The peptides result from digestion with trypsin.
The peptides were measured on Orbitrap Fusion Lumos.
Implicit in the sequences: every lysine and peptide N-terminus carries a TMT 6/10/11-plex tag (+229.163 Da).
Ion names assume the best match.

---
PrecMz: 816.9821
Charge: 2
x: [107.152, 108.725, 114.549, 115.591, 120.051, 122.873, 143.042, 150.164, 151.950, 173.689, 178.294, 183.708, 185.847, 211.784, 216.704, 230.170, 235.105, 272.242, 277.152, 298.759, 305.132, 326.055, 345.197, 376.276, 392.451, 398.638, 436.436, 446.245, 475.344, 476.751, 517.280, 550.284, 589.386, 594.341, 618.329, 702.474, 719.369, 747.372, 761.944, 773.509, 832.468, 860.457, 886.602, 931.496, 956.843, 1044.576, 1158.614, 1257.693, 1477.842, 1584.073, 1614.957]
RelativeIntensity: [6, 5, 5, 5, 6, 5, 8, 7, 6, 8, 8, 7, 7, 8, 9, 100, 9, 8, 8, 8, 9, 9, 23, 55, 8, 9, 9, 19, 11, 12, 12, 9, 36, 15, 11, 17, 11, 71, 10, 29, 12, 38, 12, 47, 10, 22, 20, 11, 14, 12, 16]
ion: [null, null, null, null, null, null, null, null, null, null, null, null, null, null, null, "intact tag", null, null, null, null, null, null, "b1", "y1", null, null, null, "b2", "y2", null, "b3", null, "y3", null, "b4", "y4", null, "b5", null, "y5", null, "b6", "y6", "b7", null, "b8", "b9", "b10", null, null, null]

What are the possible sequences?
DTATEIAINVK
Confidence: secure
Alternative assignments: none in contention

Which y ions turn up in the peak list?
y1, y2, y3, y4, y5 and y6.